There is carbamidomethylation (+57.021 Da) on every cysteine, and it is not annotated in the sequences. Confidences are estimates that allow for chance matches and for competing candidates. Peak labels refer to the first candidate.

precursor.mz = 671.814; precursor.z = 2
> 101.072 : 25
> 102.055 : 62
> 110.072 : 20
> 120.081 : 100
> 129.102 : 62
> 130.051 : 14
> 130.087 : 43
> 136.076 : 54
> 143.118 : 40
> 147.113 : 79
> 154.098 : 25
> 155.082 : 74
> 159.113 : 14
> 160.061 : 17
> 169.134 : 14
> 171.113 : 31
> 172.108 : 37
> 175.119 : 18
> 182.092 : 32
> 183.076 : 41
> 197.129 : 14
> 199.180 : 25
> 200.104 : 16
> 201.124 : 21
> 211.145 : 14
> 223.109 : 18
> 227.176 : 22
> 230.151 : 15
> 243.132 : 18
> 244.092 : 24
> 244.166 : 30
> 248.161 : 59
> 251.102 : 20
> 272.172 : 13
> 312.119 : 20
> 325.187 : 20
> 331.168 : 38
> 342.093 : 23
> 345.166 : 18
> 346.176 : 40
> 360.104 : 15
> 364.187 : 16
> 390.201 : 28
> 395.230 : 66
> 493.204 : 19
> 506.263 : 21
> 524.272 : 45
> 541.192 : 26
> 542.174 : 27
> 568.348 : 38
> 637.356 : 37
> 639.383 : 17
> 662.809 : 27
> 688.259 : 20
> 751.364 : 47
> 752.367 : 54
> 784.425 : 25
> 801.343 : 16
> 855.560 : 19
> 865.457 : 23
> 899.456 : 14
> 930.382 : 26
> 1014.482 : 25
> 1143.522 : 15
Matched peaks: y1 +K (147.11); y2 +T (248.16); y3 +F (395.23); y4 +E (524.27); y5 +L (637.36); y6 +F (784.43); y7 +D (899.46); y8 +D (1014.48); y9 +E (1143.52); b2 +QA (200.10); y1-H2O (129.10); y1-NH3 (130.09); y2-H2O (230.15); y4-H2O (506.26); b2-H2O (182.09); b2-NH3 (183.08); b3-NH3 (312.12); b5-H2O (541.19); b5-NH3 (542.17); b6-H2O (688.26); b7-H2O (801.34); b8-H2O (930.38); a1 (101.07); a2 (172.11); prec-H2O^2 (662.81); internal LE (243.13); internal EDD-H2O (342.09); internal EDD (360.10); internal FLE (390.20); imm(E) (102.06); imm(F) (120.08)
Match: QAEDDFLEFTK
P(correct): 0.99
Competing matches: none
Modified residues: none; Chemical formula: C60H87N13O22; Calculated monoisotopic mass: 1341.6089 Da; Cleavages seen: 9 of 10; Species: Caenorhabditis elegans; Observed mass: 1341.613 Da; Order not fixed by the main ion series: Q1-A2

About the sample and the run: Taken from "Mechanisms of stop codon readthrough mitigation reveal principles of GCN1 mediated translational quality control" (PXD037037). The study's record names Caenorhabditis elegans and Homo sapiens. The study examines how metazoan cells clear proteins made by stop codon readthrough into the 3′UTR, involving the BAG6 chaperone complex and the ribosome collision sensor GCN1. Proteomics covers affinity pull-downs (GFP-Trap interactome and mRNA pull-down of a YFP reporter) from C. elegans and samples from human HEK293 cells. Proteolysis was carried out with trypsin. Data were collected with HCD fragmentation on Q Exactive HF.